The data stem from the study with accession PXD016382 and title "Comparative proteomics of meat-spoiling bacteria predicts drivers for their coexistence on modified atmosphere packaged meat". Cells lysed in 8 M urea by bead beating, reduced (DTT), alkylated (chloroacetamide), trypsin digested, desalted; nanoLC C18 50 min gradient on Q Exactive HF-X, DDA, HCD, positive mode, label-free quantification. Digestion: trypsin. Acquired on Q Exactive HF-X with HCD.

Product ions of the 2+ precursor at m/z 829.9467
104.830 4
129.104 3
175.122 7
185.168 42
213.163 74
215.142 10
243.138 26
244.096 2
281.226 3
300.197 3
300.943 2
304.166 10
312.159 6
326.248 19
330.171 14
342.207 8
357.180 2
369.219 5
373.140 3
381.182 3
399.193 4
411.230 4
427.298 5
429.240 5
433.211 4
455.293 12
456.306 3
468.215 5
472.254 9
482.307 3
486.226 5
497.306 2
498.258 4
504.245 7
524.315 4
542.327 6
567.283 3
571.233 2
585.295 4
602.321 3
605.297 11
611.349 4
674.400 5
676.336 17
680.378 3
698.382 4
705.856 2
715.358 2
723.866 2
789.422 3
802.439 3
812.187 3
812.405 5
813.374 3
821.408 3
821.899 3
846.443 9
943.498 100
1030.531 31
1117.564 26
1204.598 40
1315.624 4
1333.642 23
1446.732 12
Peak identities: y1 +R at 175.12, y2 +E at 304.17, y3 +E at 433.21, y4 +A at 504.25, y5 +T at 605.30, y6 +A at 676.34, y7 +L at 789.42, y8 +G at 846.44, y9 +P at 943.50, y9²⁺ at 472.25, y10 +S at 1030.53, y11 +S at 1117.56, y12 +S at 1204.60, y13 +E at 1333.64, y14 +I at 1446.73, y14²⁺ at 723.87, b2 +LV at 213.16, b3 +I at 326.25, b4 +E at 455.29, b5 +S at 542.33, y13-H2O at 1315.62, y14-NH3²⁺ at 715.36, b5-H2O at 524.32, b6-H2O at 611.35, b7-H2O at 698.38, a2 at 185.17, a4 at 427.30, int IE-CO at 215.14, int IE at 243.14, int IES-H2O at 312.16, int IES at 330.17, int VIE at 342.21, int VIES at 429.24
Match: LVIESSSPGLATAEER
Conf.: confident, 99%
Molecular formula: C70H119N19O27
Theoretical neutral mass: 1657.8523 Da
Mass error: +16.0 ppm
Explained intensity: 85%
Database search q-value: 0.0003
Source protein: Putative 2-succinyl-6-hydroxy-2,4-cyclohexadiene-1-carboxylate synthase (menH, A0A291BZY6)
Location: 114-129
Taxon: Brochothrix thermosphacta
Observed mass: 1657.879 Da
Order not shown by the fragments: L1-V2